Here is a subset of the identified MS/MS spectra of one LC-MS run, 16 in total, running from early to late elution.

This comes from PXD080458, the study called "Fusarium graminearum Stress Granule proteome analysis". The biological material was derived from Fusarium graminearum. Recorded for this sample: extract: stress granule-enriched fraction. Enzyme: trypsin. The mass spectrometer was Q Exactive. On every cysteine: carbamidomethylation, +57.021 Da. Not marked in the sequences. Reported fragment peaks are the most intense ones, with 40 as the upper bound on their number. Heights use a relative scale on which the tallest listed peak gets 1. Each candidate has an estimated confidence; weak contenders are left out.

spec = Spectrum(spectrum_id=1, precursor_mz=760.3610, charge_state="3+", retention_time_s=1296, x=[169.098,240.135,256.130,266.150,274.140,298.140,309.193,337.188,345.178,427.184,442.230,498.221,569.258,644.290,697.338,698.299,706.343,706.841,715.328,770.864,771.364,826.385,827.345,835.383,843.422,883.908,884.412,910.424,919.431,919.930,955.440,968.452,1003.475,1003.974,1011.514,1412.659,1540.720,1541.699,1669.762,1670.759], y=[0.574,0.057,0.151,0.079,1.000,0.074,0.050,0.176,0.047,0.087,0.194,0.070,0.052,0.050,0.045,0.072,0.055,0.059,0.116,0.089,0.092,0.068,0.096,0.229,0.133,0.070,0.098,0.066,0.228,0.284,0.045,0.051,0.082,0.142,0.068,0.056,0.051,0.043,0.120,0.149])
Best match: KEEGEAAKPAEEAAEEPAPAPAS, firm
Organism: Gibberella zeae; Residues whose order the peaks leave open: K1-A6, P9-A10, E11-A14, P21-S23
Assigned peaks: 169.098 = internal PA; 240.135 = b_2-H2O; 256.130 = y_3-H2O; 266.150 = internal PAP; 274.140 = y_3; 298.140 = internal PAE; 337.188 = internal PAPA; 345.178 = y_4; 427.184 = b_4-NH3; 442.230 = y_5; 498.221 = internal PAEEA; 569.258 = internal PAEEAA; 644.290 = b_6; 697.338 = b_14-H2O(2+); 698.299 = b_7-NH3; 706.343 = b_14(2+); 706.841 = b_14(2+)+i; 715.328 = b_7; 770.864 = b_15(2+); 771.364 = b_15(2+)+i; 835.383 = b_16(2+); 843.422 = b_8; 883.908 = b_17(2+); 884.412 = b_17(2+)+i; 910.424 = b_18-H2O(2+); 919.431 = b_18(2+); 919.930 = b_18(2+)+i; 1003.475 = b_20(2+); 1003.974 = b_20(2+)+i; 1011.514 = b_10; 1540.720 = b_15; 1669.762 = b_16; 1670.759 = b_16+i

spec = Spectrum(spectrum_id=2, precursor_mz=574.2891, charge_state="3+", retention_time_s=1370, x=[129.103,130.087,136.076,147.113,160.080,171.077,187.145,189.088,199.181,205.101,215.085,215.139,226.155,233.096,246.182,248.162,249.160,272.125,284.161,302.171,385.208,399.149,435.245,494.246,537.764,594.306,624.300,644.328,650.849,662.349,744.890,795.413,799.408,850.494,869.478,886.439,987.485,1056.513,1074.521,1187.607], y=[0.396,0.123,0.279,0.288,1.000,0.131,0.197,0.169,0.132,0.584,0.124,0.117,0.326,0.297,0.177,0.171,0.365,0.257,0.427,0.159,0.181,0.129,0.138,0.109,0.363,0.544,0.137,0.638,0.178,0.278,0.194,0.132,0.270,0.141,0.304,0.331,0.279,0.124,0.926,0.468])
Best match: MTSTIISTSHNQTATK, firm
Residues whose order the peaks leave open: S3-T4, N11-A14
Assigned peaks: 129.103 = y_1-H2O; 130.087 = y_1-NH3; 147.113 = y_1; 171.077 = internal TS-H2O; 187.145 = internal TI-CO; 189.088 = internal TS; 205.101 = a_2; 215.085 = b_2-H2O; 215.139 = internal TI; 233.096 = b_2; 248.162 = y_2; 302.171 = y_3-NH3; 494.246 = y_9(2+); 537.764 = y_10(2+); 594.306 = y_11(2+); 650.849 = y_12(2+); 662.349 = y_6; 744.890 = y_14(2+); 795.413 = y_15(2+); 799.408 = y_7; 886.439 = y_8; 987.485 = y_9; 1056.513 = y_10-H2O; 1074.521 = y_10; 1187.607 = y_11

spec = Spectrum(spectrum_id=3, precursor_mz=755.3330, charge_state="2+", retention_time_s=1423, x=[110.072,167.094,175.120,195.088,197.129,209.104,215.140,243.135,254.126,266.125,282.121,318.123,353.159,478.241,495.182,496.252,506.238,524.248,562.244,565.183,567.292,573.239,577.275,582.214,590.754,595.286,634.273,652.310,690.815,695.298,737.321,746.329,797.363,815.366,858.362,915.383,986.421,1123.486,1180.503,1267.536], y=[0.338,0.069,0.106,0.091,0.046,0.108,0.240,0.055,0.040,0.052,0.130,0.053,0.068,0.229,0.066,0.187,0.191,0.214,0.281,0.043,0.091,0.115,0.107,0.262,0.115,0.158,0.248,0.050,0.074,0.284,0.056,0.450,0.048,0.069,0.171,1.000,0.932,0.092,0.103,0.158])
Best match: ELSGHAGYLSCCR, firm
Organism: Gibberella zeae; Residues whose order the peaks leave open: none
Assigned peaks: 110.072 = Imm-H; 167.094 = internal GH-CO; 175.120 = y_1; 195.088 = internal GH; 209.104 = internal HA; 215.140 = a_2; 243.135 = b_2; 266.125 = internal GHA; 282.121 = internal SGH; 318.123 = y_2-NH3; 353.159 = internal SGHA; 495.182 = y_3; 496.252 = a_5; 506.238 = b_5-H2O; 524.248 = b_5; 562.244 = y_9(2+); 565.183 = y_4-NH3; 567.292 = a_6; 577.275 = b_6-H2O; 582.214 = y_4; 590.754 = y_10(2+); 595.286 = b_6; 634.273 = y_11(2+); 652.310 = b_7; 690.815 = y_12(2+); 695.298 = y_5; 746.329 = parent-H2O(2+); 797.363 = b_8-H2O; 815.366 = b_8; 858.362 = y_6; 915.383 = y_7; 986.421 = y_8; 1123.486 = y_9; 1180.503 = y_10; 1267.536 = y_11

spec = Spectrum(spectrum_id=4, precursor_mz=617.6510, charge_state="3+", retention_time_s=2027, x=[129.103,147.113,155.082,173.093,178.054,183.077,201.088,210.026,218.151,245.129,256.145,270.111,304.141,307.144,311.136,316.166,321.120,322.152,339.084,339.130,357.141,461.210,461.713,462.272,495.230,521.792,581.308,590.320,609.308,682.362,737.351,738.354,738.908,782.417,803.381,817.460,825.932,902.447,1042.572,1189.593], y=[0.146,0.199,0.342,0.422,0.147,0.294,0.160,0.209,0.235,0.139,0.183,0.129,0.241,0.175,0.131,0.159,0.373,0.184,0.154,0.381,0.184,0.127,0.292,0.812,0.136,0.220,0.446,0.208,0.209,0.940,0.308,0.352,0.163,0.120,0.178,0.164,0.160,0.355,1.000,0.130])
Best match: EASSLPSHPQAANVPFAK, firm
Organism: Gibberella zeae; Residues whose order the peaks leave open: E1-A2, P6-S7, P9-Q10, A11-V14, P15-F16
Assigned peaks: 129.103 = y_1-H2O; 147.113 = y_1; 173.093 = a_2; 183.077 = b_2-H2O; 201.088 = b_2; 218.151 = y_2; 245.129 = internal PF; 270.111 = b_3-H2O; 304.141 = internal PSH-H2O; 316.166 = internal PFA; 322.152 = internal PSH; 357.141 = b_4-H2O; 462.272 = y_4; 521.792 = y_10(2+); 581.308 = internal PQAANV; 590.320 = y_11(2+); 682.362 = y_13(2+); 738.908 = y_14(2+); 782.417 = y_15(2+); 817.460 = y_8; 825.932 = y_16(2+); 1042.572 = y_10

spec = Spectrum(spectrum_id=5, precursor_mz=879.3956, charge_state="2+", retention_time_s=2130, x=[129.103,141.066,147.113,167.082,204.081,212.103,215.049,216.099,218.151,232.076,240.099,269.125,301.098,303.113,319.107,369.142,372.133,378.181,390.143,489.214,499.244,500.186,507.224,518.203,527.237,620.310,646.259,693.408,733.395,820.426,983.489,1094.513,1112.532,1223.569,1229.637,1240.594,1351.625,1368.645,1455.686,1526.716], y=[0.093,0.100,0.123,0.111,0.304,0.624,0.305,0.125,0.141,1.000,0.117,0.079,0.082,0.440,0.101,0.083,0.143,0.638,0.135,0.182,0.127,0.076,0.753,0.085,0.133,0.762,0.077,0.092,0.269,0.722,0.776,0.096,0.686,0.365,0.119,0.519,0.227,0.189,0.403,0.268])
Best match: ACASQQEYSIIECAK, firm
Organism: Gibberella zeae; Residues whose order the peaks leave open: A1-C2
Assigned peaks: 129.103 = y_1-H2O; 147.113 = y_1; 204.081 = a_2; 216.099 = internal SQ; 218.151 = y_2; 232.076 = b_2; 301.098 = internal CAS-H2O; 303.113 = b_3; 319.107 = internal CAS; 372.133 = b_4-H2O; 378.181 = y_3; 390.143 = b_4; 489.214 = y_4-H2O; 507.224 = y_4; 518.203 = b_5; 620.310 = y_5; 646.259 = b_6; 733.395 = y_6; 820.426 = y_7; 983.489 = y_8; 1094.513 = y_9-H2O; 1112.532 = y_9; 1223.569 = y_10-NH3; 1240.594 = y_10; 1351.625 = y_11-NH3; 1368.645 = y_11; 1455.686 = y_12; 1526.716 = y_13

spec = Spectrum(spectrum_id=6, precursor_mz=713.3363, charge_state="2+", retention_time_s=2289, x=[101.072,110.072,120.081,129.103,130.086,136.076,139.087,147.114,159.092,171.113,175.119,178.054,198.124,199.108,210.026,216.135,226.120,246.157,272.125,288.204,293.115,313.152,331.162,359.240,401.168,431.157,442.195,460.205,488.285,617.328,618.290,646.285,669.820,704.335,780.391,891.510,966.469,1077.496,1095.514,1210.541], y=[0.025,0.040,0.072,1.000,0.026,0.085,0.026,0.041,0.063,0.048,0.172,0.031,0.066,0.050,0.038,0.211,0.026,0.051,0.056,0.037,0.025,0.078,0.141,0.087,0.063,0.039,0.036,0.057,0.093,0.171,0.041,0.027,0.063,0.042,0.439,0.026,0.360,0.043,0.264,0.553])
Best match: SKDEWYEEIAR, firm
Organism: Gibberella zeae; Residues whose order the peaks leave open: none
Assigned peaks: 136.076 = Imm-Y; 159.092 = Imm-W; 175.119 = y_1; 198.124 = b_2-H2O; 199.108 = b_2-NH3; 216.135 = b_2; 246.157 = y_2; 293.115 = internal YE; 313.152 = b_3-H2O; 331.162 = b_3; 359.240 = y_3; 431.157 = internal DEW; 442.195 = b_4-H2O; 460.205 = b_4; 488.285 = y_4; 617.328 = y_5; 618.290 = a_5; 646.285 = b_5; 669.820 = y_10(2+); 704.335 = parent-H2O(2+); 780.391 = y_6; 966.469 = y_7; 1077.496 = y_8-H2O; 1095.514 = y_8; 1210.541 = y_9

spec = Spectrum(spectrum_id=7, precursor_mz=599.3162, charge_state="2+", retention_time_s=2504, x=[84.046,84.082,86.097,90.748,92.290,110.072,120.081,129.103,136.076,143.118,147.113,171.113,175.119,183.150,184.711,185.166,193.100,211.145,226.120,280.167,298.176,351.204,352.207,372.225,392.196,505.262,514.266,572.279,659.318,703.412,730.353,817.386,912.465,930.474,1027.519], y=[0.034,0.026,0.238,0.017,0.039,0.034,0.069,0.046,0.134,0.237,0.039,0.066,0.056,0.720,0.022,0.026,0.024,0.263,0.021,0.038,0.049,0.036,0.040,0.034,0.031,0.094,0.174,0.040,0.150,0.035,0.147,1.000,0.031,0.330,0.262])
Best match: AVPLSASYFSR, firm
Organism: Gibberella zeae; Residues whose order the peaks leave open: A1-V2, Y8-S10
Assigned peaks: 86.097 = Imm-L/I; 120.081 = Imm-F; 136.076 = Imm-Y; 143.118 = a_2; 171.113 = b_2; 175.119 = y_1; 183.150 = internal PL-CO; 211.145 = internal PL; 280.167 = internal PLS-H2O; 298.176 = internal PLS; 392.196 = y_3-NH3; 505.262 = y_9-H2O(2+); 514.266 = y_9(2+); 572.279 = y_4; 659.318 = y_5; 730.353 = y_6; 817.386 = y_7; 912.465 = y_8-H2O; 930.474 = y_8; 1027.519 = y_9

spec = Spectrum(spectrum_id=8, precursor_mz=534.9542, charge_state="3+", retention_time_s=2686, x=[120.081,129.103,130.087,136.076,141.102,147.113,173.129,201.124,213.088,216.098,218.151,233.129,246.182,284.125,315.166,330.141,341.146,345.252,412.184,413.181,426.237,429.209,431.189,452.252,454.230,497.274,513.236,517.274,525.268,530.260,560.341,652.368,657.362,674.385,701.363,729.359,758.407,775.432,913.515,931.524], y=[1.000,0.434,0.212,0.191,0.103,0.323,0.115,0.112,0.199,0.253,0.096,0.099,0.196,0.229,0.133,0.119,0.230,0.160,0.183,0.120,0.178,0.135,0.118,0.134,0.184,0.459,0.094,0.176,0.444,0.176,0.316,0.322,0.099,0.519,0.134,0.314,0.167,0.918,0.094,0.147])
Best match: APDAGIFGVTNSQVVK, firm
Residues whose order the peaks leave open: A1-D3, A4-G5, S12-Q13
Assigned peaks: 120.081 = Imm-F; 129.103 = y_1-H2O; 130.087 = y_1-NH3; 141.102 = a_2; 147.113 = y_1; 173.129 = y_3(2+); 201.124 = internal VT; 213.088 = internal PD; 216.098 = internal TN; 246.182 = y_2; 284.125 = b_3; 315.166 = internal VTN; 330.141 = internal NSQ; 341.146 = internal PDAG; 345.252 = y_3; 412.184 = b_5; 429.209 = internal NSQV; 431.189 = internal TNSQ; 454.230 = internal PDAGI; 497.274 = a_6; 525.268 = b_6; 560.341 = y_5; 657.362 = y_6-NH3; 674.385 = y_6; 701.363 = a_8; 729.359 = b_8; 758.407 = y_7-NH3; 775.432 = y_7; 913.515 = y_9-H2O; 931.524 = y_9

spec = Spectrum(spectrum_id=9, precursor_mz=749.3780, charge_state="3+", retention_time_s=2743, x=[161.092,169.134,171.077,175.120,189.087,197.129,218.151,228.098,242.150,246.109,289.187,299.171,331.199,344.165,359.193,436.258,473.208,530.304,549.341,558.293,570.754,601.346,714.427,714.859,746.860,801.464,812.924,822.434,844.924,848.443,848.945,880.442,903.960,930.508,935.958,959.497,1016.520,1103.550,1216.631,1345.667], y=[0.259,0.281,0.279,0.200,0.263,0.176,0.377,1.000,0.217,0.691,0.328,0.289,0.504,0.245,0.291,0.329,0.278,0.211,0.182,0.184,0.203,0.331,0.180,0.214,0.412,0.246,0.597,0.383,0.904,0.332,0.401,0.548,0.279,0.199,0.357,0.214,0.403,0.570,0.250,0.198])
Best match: TSGLQAPVM[Oxidation]ELSGHSGEIFAAK, firm
Residues whose order the peaks leave open: T1-S2, P7-V8, S15-E17, A21-K22
Assigned peaks: 161.092 = a_2; 169.134 = internal PV-CO; 171.077 = b_2-H2O; 189.087 = b_2; 197.129 = internal PV; 218.151 = y_2; 228.098 = b_3-H2O; 242.150 = internal LQ; 246.109 = b_3; 289.187 = y_3; 299.171 = internal GLQ; 331.199 = a_4; 344.165 = internal PVM[Oxidation]; 359.193 = b_4; 436.258 = y_4; 473.208 = internal PVM[Oxidation]E; 549.341 = y_5; 558.293 = b_6; 714.859 = y_14-CH4SO(2+); 746.860 = y_14(2+); 812.924 = y_16-CH4SO(2+); 822.434 = y_8; 844.924 = y_16(2+); 848.443 = y_17-CH4SO(2+); 848.945 = y_17-CH4SO(2+)+i; 880.442 = y_17(2+); 935.958 = y_18-NH3(2+); 959.497 = y_9; 1016.520 = y_10; 1103.550 = y_11; 1216.631 = y_12; 1345.667 = y_13

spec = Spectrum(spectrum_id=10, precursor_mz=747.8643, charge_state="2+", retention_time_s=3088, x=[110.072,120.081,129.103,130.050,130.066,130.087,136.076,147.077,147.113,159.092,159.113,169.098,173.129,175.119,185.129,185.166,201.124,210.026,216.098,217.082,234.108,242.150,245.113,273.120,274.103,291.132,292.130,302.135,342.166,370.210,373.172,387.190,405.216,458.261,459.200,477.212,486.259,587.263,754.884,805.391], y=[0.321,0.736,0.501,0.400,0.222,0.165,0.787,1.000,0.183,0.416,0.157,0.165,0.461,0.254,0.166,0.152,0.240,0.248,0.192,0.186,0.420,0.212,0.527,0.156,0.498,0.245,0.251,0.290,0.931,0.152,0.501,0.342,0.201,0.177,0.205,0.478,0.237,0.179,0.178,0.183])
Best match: VSDAIYQLQWGSQ, firm
Organism: Gibberella zeae; Residues whose order the peaks leave open: V1-D3, Y6-Q9
Assigned peaks: 130.050 = y_1-NH3; 136.076 = Imm-Y; 147.077 = y_1; 159.092 = Imm-W; 159.113 = a_2; 169.098 = b_2-H2O; 185.129 = internal AI; 216.098 = y_2-H2O; 217.082 = y_2-NH3; 234.108 = y_2; 242.150 = internal QL; 273.120 = y_3-H2O; 274.103 = y_3-NH3; 291.132 = y_3; 292.130 = internal YQ; 302.135 = b_3; 370.210 = internal QLQ; 373.172 = b_4; 387.190 = internal SDAI; 405.216 = internal IYQ; 458.261 = a_5; 459.200 = y_4-H2O; 477.212 = y_4; 486.259 = b_5; 587.263 = y_5-H2O

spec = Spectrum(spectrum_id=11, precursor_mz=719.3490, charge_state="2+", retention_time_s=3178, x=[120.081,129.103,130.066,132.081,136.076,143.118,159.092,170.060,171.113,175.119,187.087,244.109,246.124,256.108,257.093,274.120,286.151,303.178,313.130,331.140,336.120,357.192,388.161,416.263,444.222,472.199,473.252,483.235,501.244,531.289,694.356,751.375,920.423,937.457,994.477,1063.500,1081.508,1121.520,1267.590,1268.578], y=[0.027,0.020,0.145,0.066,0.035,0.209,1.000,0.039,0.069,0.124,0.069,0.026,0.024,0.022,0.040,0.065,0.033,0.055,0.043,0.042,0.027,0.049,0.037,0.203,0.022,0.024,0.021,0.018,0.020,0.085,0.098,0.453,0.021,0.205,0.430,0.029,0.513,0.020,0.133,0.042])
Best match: GIWSGWGYDIQR, firm
Residues whose order the peaks leave open: G1-I2
Assigned peaks: 136.076 = Imm-Y; 143.118 = a_2; 159.092 = Imm-W; 171.113 = b_2; 175.119 = y_1; 244.109 = internal GW; 246.124 = internal WS-CO; 256.108 = internal WS-H2O; 274.120 = internal WS; 286.151 = y_2-NH3; 303.178 = y_2; 313.130 = internal WSG-H2O; 331.140 = internal WSG; 336.120 = internal GYD; 357.192 = b_3; 388.161 = internal SGWG; 416.263 = y_3; 444.222 = b_4; 473.252 = a_5; 483.235 = b_5-H2O; 501.244 = b_5; 531.289 = y_4; 694.356 = y_5; 751.375 = y_6; 920.423 = y_7-NH3; 937.457 = y_7; 994.477 = y_8; 1063.500 = y_9-H2O; 1081.508 = y_9; 1267.590 = y_10

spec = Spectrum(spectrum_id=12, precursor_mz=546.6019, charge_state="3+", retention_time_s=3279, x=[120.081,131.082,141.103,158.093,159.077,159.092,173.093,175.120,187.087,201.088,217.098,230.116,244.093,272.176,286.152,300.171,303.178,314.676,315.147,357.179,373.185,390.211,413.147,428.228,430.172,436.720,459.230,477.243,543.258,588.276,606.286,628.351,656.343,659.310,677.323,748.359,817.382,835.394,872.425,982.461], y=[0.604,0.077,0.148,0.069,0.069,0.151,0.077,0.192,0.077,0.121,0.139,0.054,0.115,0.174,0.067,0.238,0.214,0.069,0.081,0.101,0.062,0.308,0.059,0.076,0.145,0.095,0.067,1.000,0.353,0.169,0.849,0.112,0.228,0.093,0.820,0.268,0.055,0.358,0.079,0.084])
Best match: LWQDIFSAAESSGAR, firm
Organism: Gibberella zeae; Residues whose order the peaks leave open: L1-W2, G13-A14
Assigned peaks: 120.081 = Imm-F; 131.082 = internal SA-CO; 158.093 = y_1-NH3; 159.077 = internal SA; 159.092 = Imm-W; 173.093 = internal AE-CO; 175.120 = y_1; 201.088 = internal AE; 230.116 = internal SAA; 244.093 = internal QD; 272.176 = a_2; 286.152 = y_3-NH3; 300.171 = b_2; 303.178 = y_3; 315.147 = internal WQ; 357.179 = internal QDI; 373.185 = y_4-NH3; 390.211 = y_4; 428.228 = b_3; 430.172 = internal WQD; 459.230 = y_5-H2O; 477.243 = y_5; 543.258 = b_4; 588.276 = y_6-H2O; 606.286 = y_6; 628.351 = a_5; 656.343 = b_5; 659.310 = y_7-H2O; 677.323 = y_7; 748.359 = y_8; 817.382 = y_9-H2O; 835.394 = y_9; 872.425 = b_7-H2O; 982.461 = y_10

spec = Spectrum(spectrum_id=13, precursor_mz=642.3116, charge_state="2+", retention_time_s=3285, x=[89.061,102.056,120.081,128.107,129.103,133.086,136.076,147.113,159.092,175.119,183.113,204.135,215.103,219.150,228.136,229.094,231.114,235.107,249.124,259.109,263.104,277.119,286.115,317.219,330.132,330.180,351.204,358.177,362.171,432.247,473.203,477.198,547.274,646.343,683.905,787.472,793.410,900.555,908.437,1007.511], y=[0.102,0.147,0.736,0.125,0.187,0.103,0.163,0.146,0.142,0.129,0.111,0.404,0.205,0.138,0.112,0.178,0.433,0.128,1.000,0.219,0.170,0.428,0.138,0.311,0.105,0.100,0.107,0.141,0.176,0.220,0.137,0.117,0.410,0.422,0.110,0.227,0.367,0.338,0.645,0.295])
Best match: EFVDFVDDLGK, firm
Organism: Gibberella zeae; Residues whose order the peaks leave open: E1-F2
Assigned peaks: 102.056 = a_1; 120.081 = Imm-F; 129.103 = y_1-H2O; 147.113 = y_1; 204.135 = y_2; 215.103 = internal VD; 235.107 = internal DF-CO; 249.124 = a_2; 259.109 = b_2-H2O; 263.104 = internal DF; 277.119 = b_2; 317.219 = y_3; 330.132 = internal VDD; 358.177 = b_3-H2O; 362.171 = internal FVD; 432.247 = y_4; 473.203 = b_4-H2O; 477.198 = internal DFVD; 547.274 = y_5; 646.343 = y_6; 793.410 = y_7; 908.437 = y_8; 1007.511 = y_9

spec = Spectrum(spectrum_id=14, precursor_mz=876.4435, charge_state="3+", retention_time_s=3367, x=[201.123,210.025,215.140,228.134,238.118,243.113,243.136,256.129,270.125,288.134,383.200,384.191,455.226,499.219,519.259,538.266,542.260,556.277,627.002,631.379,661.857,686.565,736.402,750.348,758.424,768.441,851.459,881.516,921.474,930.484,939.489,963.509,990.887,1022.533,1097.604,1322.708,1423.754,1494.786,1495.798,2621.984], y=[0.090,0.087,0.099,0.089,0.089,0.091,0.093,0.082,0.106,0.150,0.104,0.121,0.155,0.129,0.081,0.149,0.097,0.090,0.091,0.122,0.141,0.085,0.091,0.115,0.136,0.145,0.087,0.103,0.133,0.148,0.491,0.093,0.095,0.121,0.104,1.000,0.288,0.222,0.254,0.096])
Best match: WTLDAYPSAQATPESQLHTLLER, good
Residues whose order the peaks leave open: W1-T2, L3-Y6, P7-Q10, P13-Q16, T19-R23
Assigned peaks: 215.140 = internal TL; 238.118 = internal PSA-H2O; 243.136 = internal LE; 256.129 = internal PSA; 270.125 = b_2-H2O; 288.134 = b_2; 455.226 = internal PSAQA; 556.277 = internal PSAQAT; 631.379 = y_5; 661.857 = y_11(2+); 750.348 = b_6; 768.441 = y_6; 881.516 = y_7; 930.484 = y_17-H2O(2+); 939.489 = y_17(2+); 1322.708 = y_11; 1423.754 = y_12; 1494.786 = y_13; 1495.798 = y_13+i

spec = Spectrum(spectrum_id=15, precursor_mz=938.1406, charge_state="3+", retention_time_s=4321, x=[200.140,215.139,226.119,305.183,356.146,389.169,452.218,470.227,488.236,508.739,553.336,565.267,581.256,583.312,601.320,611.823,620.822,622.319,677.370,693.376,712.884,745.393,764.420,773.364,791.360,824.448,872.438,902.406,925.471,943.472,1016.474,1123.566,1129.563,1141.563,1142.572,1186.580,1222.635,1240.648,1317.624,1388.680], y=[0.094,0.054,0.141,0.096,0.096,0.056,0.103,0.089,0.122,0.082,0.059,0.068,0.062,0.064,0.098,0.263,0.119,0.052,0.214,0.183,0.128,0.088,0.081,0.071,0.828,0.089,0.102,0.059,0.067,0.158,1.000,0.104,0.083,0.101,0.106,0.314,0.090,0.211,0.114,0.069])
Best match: TTEGVLGDVAPTVLAAMGLPQPEEMTGK, firm
Organism: Gibberella zeae; Residues whose order the peaks leave open: T1-G4, G7-D8, P11-T12, L14-A16, P20-Q21, P22-E23, E24-M25, T26-K28
Assigned peaks: 226.119 = internal PQ; 305.183 = y_3; 356.146 = internal PEE; 389.169 = b_4; 452.218 = internal PQPE; 470.227 = b_5-H2O; 488.236 = b_5; 508.739 = y_9(2+); 553.336 = internal PTVLAA; 565.267 = y_5; 581.256 = internal PQPEE; 583.312 = b_6-H2O; 601.320 = b_6; 773.364 = b_8; 791.360 = y_7; 872.438 = b_9; 902.406 = y_8-NH3; 925.471 = b_10-H2O; 943.472 = b_10; 1016.474 = y_9; 1123.566 = b_12-H2O; 1129.563 = y_10; 1141.563 = b_12; 1142.572 = b_12+i; 1186.580 = y_11; 1222.635 = b_13-H2O; 1240.648 = b_13; 1317.624 = y_12

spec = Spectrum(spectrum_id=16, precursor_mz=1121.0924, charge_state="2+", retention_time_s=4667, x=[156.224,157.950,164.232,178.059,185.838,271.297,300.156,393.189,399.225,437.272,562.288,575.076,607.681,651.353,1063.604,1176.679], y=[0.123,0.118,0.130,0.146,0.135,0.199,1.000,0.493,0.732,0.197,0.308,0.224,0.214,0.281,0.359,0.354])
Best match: [Acetyl]-GSIVYSTDSIIAILDGVHPNK, good
Organism: Gibberella zeae; Residues whose order the peaks leave open: G1-I3, S6-I10, I11-D15, G16-K21
Assigned peaks: 300.156 = b_3; 399.225 = b_4; 562.288 = b_5; 651.353 = y_6; 1176.679 = y_11